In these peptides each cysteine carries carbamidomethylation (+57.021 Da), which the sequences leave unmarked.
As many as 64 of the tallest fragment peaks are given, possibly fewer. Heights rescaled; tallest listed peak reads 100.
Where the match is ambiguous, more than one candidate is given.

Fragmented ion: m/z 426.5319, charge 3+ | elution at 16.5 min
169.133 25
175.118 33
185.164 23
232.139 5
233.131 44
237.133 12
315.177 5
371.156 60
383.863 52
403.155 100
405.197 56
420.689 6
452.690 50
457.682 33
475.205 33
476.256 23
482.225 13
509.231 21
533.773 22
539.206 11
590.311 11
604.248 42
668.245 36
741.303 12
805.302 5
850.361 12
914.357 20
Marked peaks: 175.118 -> y1, 232.139 -> y2, 539.206 -> y4, 668.245 -> y5, 805.302 -> y6, 403.155 -> y6++, 452.690 -> y7++, 509.231 -> y8++, 315.177 -> y3-CH4SO, 475.205 -> y4-CH4SO, 604.248 -> y5-CH4SO, 741.303 -> y6-CH4SO, 371.156 -> y6-CH4SO++, 420.689 -> y7-CH4SO++, 233.131 -> a2, 405.197 -> p-CH4SO+++
Candidates:
#1 M[Oxidation]LIVHECM[Oxidation]GR (prob. 99%)
Modifications: oxidation on M1 and oxidation on M8; Elemental formula: C51H88N16O16S3; Monoisotopic mass: 1276.5726 Da; Explained intensity: 68%; Bonds covered: 7 of 9; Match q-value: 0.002

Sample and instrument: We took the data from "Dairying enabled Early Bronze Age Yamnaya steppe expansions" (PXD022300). Recorded for this sample: organism: Homo sapiens; material: dental calculus (ancient). Enzymatic digestion was performed using trypsin. Data acquired on Q Exactive HF.